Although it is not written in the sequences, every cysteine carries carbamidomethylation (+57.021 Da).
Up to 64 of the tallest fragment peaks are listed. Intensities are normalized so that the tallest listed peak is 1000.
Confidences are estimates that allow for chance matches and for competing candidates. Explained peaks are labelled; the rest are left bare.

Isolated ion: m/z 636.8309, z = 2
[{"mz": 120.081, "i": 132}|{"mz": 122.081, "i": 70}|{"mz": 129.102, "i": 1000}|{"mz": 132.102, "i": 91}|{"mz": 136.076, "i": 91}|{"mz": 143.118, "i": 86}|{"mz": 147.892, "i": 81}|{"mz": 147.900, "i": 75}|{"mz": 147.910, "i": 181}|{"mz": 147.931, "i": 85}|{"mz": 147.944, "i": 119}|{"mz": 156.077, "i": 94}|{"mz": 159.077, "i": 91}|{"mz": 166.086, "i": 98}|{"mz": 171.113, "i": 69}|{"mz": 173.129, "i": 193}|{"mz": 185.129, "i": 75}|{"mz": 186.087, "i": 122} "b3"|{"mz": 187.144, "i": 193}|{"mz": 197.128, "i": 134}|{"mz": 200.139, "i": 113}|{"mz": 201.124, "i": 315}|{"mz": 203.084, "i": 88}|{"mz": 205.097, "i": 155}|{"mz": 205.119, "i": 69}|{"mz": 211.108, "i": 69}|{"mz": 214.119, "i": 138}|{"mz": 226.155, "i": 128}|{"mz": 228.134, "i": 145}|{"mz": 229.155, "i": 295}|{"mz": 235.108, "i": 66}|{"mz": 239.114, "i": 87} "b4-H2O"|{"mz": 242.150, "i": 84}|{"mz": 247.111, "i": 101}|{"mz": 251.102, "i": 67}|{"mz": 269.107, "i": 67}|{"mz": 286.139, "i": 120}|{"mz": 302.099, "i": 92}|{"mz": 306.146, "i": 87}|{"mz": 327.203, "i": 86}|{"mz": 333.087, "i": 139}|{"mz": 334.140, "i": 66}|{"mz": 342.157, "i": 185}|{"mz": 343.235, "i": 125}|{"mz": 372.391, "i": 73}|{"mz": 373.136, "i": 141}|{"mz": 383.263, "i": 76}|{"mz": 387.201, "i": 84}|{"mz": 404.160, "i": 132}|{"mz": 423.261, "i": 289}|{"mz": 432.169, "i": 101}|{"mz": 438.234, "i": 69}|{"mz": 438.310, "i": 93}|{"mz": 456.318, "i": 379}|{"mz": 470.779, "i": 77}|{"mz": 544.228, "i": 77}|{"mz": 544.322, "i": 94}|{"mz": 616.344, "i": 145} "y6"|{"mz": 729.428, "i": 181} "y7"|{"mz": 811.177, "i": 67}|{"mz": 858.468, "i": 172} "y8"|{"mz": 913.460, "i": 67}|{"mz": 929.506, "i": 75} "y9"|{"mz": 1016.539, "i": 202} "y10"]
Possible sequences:
* AGGASAEIELARGA (prob. 90%)
Modified residues: none; Calculated monoisotopic mass: 1271.6470 Da; Precursor mass error: +0.2 ppm; Bonds covered: 6 of 13; Protein's organism: Caenorhabditis elegans; Observed mass: 1271.647 Da; Residues the ladder does not order: A1-G3, E9-A14

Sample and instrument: Origin (species): Caenorhabditis elegans. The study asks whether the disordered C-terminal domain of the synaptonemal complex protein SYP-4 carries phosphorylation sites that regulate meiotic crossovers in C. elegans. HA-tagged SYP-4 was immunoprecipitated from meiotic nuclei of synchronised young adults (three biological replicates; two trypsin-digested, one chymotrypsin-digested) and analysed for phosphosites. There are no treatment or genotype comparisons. Protease: chymotrypsin.